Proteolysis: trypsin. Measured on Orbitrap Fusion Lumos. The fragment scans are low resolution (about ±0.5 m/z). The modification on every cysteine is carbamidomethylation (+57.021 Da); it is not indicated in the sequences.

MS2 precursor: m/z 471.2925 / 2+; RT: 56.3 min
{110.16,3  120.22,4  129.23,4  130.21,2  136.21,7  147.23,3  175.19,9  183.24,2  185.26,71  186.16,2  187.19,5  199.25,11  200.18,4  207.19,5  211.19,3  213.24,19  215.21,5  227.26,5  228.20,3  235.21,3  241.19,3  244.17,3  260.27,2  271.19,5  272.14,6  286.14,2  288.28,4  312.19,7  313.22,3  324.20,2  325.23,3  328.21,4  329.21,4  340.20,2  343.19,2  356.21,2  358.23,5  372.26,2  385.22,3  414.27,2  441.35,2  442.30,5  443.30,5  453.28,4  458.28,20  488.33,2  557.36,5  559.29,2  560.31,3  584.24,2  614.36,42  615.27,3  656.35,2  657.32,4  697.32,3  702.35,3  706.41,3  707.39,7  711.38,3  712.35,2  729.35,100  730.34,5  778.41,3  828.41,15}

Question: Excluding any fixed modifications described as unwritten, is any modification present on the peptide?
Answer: None.

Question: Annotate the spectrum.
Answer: {"y1 +R": 175.19, "y2 +L": 288.28, "y4 +GI": 458.28, "y5 +V": 557.36, "y6 +G": 614.36, "y7 +D": 729.35, "y8 +V": 828.41, "b2 +LV": 213.24, "b3 +D": 328.21, "b4 +G": 385.22, "y2-NH3": 271.19, "y7-H2O": 711.38, "a2": 185.26, "y6 iso1": 615.27, "y7 iso1": 730.34}

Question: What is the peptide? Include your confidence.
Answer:
* LVDGVGILR, probability 99%

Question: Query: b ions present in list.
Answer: b2, b3 and b4.

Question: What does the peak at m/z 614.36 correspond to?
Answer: Assignment for m/z 614.36: y6, i.e. the last 6 residues (GVGILR), charge 1+.